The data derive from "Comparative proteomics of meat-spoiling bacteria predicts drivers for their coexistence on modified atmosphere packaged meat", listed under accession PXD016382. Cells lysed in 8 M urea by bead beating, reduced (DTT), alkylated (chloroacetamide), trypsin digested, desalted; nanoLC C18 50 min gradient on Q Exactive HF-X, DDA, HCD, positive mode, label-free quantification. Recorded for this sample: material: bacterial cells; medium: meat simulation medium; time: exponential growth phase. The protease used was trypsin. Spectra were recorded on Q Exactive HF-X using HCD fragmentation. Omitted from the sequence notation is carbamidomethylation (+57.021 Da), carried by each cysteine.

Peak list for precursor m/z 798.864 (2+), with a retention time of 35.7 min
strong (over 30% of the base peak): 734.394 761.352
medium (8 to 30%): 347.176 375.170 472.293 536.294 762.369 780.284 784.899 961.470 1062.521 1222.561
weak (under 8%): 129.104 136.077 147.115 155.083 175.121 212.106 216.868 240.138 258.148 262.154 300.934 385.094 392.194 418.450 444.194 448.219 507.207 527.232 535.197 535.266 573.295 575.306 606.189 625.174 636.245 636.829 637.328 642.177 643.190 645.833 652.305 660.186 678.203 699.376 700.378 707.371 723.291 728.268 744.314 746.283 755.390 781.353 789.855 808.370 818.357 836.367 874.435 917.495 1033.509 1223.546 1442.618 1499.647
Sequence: PGGYCTSLPESGESR, probability 0.99
Molecular formula: C65H101N19O26S
Calculated monoisotopic mass: 1595.6886 Da
Protein: M3 family oligoendopeptidase (RAK27_06750, A0AAW9JS55)
Position in protein: 359-373
Measured neutral mass: 1595.713 Da
Ion assignments: 761.352 = y7; 1062.521 = y10; 347.176 = a4; 961.470 = y9; 1222.561 = y11; 375.170 = b4; 212.106 = b3; 262.154 = y2; 874.435 = y8; 818.357 = b8-H2O; 789.855 = p-H2O++; 155.083 = b2; 836.367 = b8; 535.197 = b5; 1499.647 = y14; 507.207 = a5; 175.121 = y1; 636.245 = b6; 808.370 = a8; 1442.618 = y13; 136.077 = Y immonium; 723.291 = b7; 744.314 = y7-NH3; 448.219 = y4